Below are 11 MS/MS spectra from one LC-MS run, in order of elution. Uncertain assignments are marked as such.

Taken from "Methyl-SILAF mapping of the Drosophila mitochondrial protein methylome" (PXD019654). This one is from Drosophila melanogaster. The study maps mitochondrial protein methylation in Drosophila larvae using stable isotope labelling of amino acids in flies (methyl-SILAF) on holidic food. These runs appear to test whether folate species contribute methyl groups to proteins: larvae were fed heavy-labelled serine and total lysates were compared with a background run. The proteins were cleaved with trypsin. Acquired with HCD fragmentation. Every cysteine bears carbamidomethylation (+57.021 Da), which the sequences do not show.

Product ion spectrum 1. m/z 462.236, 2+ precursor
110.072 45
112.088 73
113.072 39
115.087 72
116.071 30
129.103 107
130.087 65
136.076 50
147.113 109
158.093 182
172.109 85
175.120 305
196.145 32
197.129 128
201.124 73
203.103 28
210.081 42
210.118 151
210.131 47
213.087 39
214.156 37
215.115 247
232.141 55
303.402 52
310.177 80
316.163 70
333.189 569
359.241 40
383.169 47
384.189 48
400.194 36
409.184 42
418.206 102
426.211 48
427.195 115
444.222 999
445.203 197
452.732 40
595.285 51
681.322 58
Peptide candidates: {"QLNQEYK selected as M+1": "favoured"}
Ions assigned: 129.103 (y(1)-H2O); 130.087 (y(1)-NH3); 136.076 (imm. Y); 147.113 (y(1)); 214.156 (a(2)); 310.177 (y(2)); 452.732 (parent-H2O 2+); 595.285 (b(5)-H2O); 681.322 (y(5))

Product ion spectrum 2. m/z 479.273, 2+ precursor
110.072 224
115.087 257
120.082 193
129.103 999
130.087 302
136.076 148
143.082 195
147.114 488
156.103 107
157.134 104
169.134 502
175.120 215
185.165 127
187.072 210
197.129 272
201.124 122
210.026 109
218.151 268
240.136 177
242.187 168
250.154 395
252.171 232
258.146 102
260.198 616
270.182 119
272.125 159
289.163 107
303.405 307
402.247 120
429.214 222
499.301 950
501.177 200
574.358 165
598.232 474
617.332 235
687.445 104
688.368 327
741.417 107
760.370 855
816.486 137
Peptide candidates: unassigned

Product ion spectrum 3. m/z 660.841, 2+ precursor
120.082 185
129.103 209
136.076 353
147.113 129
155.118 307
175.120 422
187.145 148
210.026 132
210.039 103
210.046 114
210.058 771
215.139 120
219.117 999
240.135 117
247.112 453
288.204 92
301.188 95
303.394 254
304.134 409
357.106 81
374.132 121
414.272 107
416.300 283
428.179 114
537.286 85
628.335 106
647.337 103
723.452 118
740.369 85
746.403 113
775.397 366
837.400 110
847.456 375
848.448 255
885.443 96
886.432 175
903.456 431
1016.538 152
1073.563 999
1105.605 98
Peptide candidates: {"M[+15.9949]VGLQDEDKIR selected as M+1": "secure"}
Explained intensity: 53%; Protein's organism: Drosophila melanogaster; Residues the ladder does not order: M1-V2, D6-D8
Ions assigned: 175.120 (y(1)); 219.117 (a(2)); 240.135 (b(3)-CH4SO); 247.112 (b(2)); 288.204 (y(2)); 304.134 (b(3)); 416.300 (y(3)); 537.286 (y(9) 2+); 628.335 (parent-CH4SO 2+); 775.397 (y(6)); 885.443 (y(7)-H2O); 886.432 (y(7)-NH3); 903.456 (y(7)); 1016.538 (y(8)); 1073.563 (y(9))

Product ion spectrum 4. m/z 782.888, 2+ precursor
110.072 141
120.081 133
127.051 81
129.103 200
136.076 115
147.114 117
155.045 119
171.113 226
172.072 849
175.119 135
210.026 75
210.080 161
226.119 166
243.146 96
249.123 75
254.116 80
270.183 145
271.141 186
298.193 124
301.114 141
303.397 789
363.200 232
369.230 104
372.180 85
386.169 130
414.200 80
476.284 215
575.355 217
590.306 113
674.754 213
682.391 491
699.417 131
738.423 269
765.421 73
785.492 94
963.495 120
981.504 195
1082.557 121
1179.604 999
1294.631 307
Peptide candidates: {"GNVDPTNEYVISTR": "secure"}
Explained intensity: 54%; Protein's organism: Drosophila melanogaster; Cleavage: one end was not made by the enzyme; Residues the ladder does not order: G1-N2, N7-E8, S12-T13
Ions assigned: 136.076 (imm. Y); 155.045 (b(2)-NH3); 172.072 (b(2)); 175.119 (y(1)); 243.146 (a(3)); 254.116 (b(3)-NH3); 271.141 (b(3)); 363.200 (y(3)); 386.169 (b(4)); 476.284 (y(4)); 575.355 (y(5)); 590.306 (y(10) 2+); 738.423 (y(6)); 963.495 (y(8)-H2O); 981.504 (y(8)); 1082.557 (y(9)); 1179.604 (y(10)); 1294.631 (y(11))

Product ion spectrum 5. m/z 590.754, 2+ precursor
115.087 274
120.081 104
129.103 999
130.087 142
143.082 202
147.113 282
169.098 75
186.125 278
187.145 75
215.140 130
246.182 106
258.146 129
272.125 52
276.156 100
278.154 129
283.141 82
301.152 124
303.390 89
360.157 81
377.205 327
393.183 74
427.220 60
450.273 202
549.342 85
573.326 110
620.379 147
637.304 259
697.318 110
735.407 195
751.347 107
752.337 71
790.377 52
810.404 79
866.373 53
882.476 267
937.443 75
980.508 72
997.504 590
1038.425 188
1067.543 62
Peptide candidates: {"AAGN[+0.9840]DNPFDMK": "probable"}
Explained intensity: 44%; Protein's organism: Drosophila melanogaster; Residues the ladder does not order: G3-N4, P7-F8
Ions assigned: 115.087 (a(2)); 120.081 (imm. F); 129.103 (y(1)-H2O); 130.087 (y(1)-NH3); 143.082 (b(2)); 147.113 (y(1)); 278.154 (y(2)); 360.157 (PFD internal); 393.183 (y(3)); 637.304 (y(5)); 751.347 (y(6)); 866.373 (y(7)); 1038.425 (y(9))

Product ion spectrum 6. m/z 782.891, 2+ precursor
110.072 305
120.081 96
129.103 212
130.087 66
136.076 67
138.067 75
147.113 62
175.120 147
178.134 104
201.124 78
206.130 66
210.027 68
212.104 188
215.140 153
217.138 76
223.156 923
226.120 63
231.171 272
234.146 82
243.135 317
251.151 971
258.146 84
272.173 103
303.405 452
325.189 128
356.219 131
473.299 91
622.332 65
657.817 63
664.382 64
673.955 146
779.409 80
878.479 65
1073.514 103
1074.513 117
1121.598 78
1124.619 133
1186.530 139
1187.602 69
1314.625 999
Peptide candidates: {"HLPEDETFQLVSK plus a sodium ion in place of a proton (+21.982 Da), site not determined": "uncertain"}
Ions assigned: 110.072 (imm. H); 120.081 (imm. F); 129.103 (y(1)-H2O); 130.087 (y(1)-NH3); 147.113 (y(1)); 223.156 (a(2)); 234.146 (y(2)); 251.151 (b(2)); 657.817 (y(11) 2+); 1314.625 (y(11))

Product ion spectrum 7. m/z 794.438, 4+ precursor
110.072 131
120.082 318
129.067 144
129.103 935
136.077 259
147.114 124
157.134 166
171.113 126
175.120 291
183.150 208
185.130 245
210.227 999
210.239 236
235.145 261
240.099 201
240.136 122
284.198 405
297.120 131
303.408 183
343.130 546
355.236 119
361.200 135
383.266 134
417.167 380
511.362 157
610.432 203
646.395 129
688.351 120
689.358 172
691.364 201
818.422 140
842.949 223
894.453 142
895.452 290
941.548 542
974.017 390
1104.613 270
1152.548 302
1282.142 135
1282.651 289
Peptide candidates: {"KVIAVVPQDSVLFHNTIEHNIHYGNLSK selected as M+2": "uncertain"}
Ions assigned: 110.072 (imm. H); 120.082 (imm. F); 129.103 (y(1)-H2O); 136.077 (imm. Y); 147.114 (y(1)); 511.362 (b(5)); 610.432 (b(6)); 818.422 (y(7)); 1282.142 (y(22) 2+); 1282.651 (y(22) 2+ iso1)

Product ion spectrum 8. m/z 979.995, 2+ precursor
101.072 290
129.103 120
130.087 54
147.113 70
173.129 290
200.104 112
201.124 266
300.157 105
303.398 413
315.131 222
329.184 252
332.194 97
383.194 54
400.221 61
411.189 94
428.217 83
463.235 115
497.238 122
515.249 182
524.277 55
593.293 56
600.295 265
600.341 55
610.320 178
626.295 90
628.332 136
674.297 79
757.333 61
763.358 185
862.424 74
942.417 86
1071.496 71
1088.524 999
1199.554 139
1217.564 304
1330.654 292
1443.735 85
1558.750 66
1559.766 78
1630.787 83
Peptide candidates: {"SLQADLLEPEVYHMNAK selected as M+1": "secure"}
Explained intensity: 85%; Protein's organism: Drosophila melanogaster; Residues the ladder does not order: S1-L2, P9-E10, N15-A16
Ions assigned: 101.072 (imm. Q); 129.103 (y(1)-H2O); 130.087 (y(1)-NH3); 147.113 (y(1)); 173.129 (a(2)); 200.104 (QA internal); 201.124 (b(2)); 300.157 (ADL internal); 315.131 (QAD internal); 329.184 (b(3)); 332.194 (y(3)); 383.194 (b(4)-NH3); 400.221 (b(4)); 428.217 (LQAD internal); 463.235 (y(4)); 497.238 (b(5)-H2O); 515.249 (b(5)); 600.295 (y(5)); 600.341 (a(6)); 610.320 (b(6)-H2O); 626.295 (PEVYH internal); 628.332 (b(6)); 757.333 (PEVYHM internal); 763.358 (y(6)); 862.424 (y(7)); 1071.496 (y(9)-NH3); 1088.524 (y(9)); 1199.554 (y(10)-H2O); 1217.564 (y(10)); 1330.654 (y(11)); 1443.735 (y(12)); 1558.750 (y(13))

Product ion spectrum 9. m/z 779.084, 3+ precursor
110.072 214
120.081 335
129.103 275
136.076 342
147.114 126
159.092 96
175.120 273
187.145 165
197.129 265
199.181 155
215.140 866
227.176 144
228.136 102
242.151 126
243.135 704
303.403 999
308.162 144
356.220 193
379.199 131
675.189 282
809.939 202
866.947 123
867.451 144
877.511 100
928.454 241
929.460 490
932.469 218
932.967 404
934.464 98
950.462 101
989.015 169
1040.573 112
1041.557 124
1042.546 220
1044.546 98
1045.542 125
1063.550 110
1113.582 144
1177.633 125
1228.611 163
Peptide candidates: {"ITTDKPLM[+15.9949]Q[+0.9840]LIIQDTGIGMTK selected as M+1": "uncertain", "ITTDKPLM[+15.9949]QLIIQDTGIGMTK selected as M+2": "outside chance"}
Ions assigned under the best match: 129.103 (y(1)-H2O); 147.114 (y(1)); 187.145 (a(2)); 197.129 (b(2)-H2O); 215.140 (b(2)); 228.136 (GIG internal); 356.220 (Q[+0.9840]LI internal); 379.199 (y(3)); 932.469 (y(9)-H2O); 950.462 (y(9)); 1045.542 (b(9)); 1063.550 (y(10))

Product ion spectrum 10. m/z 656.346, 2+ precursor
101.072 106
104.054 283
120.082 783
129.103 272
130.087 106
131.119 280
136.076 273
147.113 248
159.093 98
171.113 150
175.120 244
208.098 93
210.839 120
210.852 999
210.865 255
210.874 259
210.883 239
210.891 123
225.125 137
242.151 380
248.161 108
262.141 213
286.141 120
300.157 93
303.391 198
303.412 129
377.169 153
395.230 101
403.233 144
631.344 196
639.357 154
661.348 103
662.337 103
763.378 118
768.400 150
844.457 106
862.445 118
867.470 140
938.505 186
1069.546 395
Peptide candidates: {"LQMAVELMFTK selected as M+1": "probable"}
Explained intensity: 43%; Protein's organism: Drosophila melanogaster; Residues the ladder does not order: L1-Q2, L7-M8
Ions assigned: 101.072 (imm. Q); 104.054 (imm. M); 120.082 (imm. F); 129.103 (y(1)-H2O); 130.087 (y(1)-NH3); 147.113 (y(1)); 225.125 (b(2)-NH3); 242.151 (b(2)); 248.161 (y(2)); 300.157 (AVE internal); 395.230 (y(3)); 639.357 (y(5)); 768.400 (y(6)); 867.470 (y(7)); 938.505 (y(8)); 1069.546 (y(9))

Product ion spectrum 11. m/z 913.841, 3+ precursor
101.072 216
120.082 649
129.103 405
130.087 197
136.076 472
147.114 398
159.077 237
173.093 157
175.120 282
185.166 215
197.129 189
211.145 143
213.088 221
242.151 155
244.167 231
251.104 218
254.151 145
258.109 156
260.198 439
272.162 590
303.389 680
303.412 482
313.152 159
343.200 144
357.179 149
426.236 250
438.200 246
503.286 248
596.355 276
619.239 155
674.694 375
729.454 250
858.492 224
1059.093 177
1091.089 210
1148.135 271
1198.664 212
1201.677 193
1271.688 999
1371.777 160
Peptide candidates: {"TGIATLTM[+15.9949]NRPPVN[+0.9840]GLNLELLQDLK selected as M+1": "uncertain", "TGIATLTM[+15.9949]NRPPVNGLNLELLQDLK selected as M+2": "outside chance", "TGIATLTM[+15.9949]NRPPVNGLN[+0.9840]LELLQDLK selected as M+1": "outside chance", "TGIATLTM[+15.9949]N[+0.9840]RPPVNGLNLELLQDLK selected as M+1": "outside chance"}
Protein's organism: Drosophila melanogaster
Ions assigned under the best match: 101.072 (imm. Q); 129.103 (y(1)-H2O); 130.087 (y(1)-NH3); 147.114 (y(1)); 159.077 (b(2)); 242.151 (GIA internal); 244.167 (a(3)); 254.151 (b(3)-H2O); 260.198 (y(2)); 272.162 (b(3)); 343.200 (b(4)); 357.179 (NLE internal); 426.236 (b(5)-H2O); 503.286 (y(4)); 729.454 (y(6)); 858.492 (y(7)); 1148.135 (y(20) 2+)